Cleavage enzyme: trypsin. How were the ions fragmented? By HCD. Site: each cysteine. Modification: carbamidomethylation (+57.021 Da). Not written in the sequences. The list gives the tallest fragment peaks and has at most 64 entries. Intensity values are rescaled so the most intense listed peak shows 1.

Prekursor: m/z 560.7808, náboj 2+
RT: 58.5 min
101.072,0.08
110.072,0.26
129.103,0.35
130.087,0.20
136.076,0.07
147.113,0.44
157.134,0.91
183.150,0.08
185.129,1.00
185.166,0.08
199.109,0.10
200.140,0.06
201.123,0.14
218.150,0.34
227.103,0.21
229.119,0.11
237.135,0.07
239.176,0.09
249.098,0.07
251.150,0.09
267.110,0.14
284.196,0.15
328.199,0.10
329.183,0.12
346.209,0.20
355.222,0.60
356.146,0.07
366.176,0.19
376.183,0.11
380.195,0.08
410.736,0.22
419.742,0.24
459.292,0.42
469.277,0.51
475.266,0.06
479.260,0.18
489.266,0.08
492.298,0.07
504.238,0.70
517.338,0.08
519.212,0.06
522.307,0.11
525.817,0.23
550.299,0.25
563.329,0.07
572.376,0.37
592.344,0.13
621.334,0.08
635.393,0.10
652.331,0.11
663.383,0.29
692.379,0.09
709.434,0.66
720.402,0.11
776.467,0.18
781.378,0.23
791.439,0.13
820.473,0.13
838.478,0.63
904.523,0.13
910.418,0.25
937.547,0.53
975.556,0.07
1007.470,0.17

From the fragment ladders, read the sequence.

For precursor m/z 560.7808 and charge 2+: neutral mass 1119.547 Da.

We read the y series from the C-terminus, starting from water plus a proton (19.018):
y1 147.113: +128.095 = K
y3 376.183: +229.070 = tentatively D + N, order unknown
y4 489.266: +113.083 = L/I
y5 652.331: +163.065 = Y
y6 781.378: +129.047 = E
y7 910.418: +129.040 = E
y8 1007.470: +97.052 = P
Last y -> MH+ (whole peptide): 113.08 = L/I

The steps fix LPEEYL{229.070}K, where a mass stands for residues that they leave open. Mass does not tell L from I, so L stands for either.

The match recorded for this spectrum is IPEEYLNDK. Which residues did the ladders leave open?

Gap 229.070 -> ND (229.070)
Calculated mass 1119.545 Da; observed 1119.547 Da.

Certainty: firm, 99%
Peak labels: y8^2 = 504.238 | y1 = 147.113 | y1-H2O = 129.103 | y7 = 910.418 | y6 = 781.378 | y1-NH3 = 130.087 | y8 = 1007.470 | y3 = 376.183 | y5 = 652.331 | a2 = 183.150 | y4 = 489.266 | imm(Y) = 136.076